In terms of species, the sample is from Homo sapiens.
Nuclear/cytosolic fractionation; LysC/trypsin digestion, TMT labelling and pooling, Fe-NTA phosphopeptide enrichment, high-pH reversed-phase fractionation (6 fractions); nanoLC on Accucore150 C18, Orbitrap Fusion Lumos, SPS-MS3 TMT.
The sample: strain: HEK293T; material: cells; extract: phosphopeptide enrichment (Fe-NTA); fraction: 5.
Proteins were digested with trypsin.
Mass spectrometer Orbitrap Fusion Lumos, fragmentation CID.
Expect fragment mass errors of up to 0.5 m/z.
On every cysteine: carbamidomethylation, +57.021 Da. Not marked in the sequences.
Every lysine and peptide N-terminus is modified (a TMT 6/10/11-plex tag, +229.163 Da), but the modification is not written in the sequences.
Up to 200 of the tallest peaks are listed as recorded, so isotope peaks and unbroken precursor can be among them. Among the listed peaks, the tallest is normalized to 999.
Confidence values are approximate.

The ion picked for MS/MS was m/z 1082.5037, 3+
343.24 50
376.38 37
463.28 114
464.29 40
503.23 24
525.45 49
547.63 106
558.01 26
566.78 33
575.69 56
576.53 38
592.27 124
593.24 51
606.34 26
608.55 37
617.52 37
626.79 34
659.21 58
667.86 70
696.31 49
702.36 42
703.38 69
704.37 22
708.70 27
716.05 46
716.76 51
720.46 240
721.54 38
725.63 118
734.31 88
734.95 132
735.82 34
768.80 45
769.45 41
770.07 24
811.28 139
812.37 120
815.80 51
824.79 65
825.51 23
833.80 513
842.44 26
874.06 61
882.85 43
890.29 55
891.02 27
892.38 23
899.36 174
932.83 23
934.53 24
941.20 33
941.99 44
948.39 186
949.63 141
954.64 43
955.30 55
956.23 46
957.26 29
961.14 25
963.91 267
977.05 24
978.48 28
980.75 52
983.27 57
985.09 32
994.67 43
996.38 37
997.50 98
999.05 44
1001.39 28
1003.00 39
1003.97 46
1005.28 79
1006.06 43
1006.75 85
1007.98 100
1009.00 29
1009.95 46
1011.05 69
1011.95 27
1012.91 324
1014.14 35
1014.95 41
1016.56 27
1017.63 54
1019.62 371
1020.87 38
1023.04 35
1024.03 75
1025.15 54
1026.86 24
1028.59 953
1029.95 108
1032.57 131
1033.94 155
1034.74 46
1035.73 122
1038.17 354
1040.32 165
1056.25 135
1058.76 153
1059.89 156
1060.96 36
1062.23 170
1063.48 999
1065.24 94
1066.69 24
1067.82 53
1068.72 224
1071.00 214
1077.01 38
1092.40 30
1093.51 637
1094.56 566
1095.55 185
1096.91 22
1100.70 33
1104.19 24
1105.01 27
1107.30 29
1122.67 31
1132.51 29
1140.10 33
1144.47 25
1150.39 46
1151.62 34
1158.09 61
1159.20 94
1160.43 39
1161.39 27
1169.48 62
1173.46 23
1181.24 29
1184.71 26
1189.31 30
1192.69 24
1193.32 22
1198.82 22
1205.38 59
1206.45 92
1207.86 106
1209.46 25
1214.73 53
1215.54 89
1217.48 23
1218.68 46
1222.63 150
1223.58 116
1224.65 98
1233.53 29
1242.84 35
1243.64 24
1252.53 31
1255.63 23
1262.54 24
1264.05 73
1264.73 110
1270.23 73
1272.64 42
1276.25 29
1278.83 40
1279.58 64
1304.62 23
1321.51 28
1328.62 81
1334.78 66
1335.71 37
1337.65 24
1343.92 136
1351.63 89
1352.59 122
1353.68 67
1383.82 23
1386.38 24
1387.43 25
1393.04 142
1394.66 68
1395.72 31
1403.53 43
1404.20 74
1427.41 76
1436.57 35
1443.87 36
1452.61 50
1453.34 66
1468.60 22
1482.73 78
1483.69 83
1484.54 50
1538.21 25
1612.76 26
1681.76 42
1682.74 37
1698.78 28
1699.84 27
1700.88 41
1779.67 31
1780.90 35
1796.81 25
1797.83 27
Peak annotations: 343.24 b1, 463.28 y2, 464.29 y2 13C, 592.27 y3, 593.24 y3 13C, 696.31 b4, 720.46 y4, 721.54 y4 13C, 725.63 b11-H3PO4++, 768.80 b12-H3PO4++, 811.28 b5, 833.80 b13-H3PO4++ or y5, 948.39 b6, 963.91 b15-H3PO4++, 1012.91 b15++, 1032.57 b7-NH3, 1093.51 y7, 1158.09 b18-H3PO4++, 1222.63 y8, 1223.58 y8 13C, 1351.63 y9, 1482.73 y10, 1483.69 y10 13C, 1698.78 y12, 1699.84 y12 13C
Proposed sequence: LPQQDHTTTT[+79.9663]DSEMEEPYLQESK [0.35] / LPQQDHTTT[+79.9663]TDSEMEEPYLQESK [0.30] / LPQQDHTTTTDS[+79.9663]EMEEPYLQESK [0.20] / LPQQDHTT[+79.9663]TTDSEMEEPYLQESK [0.10]
Positional isomers that this scan does not fully resolve.
Organism: Homo sapiens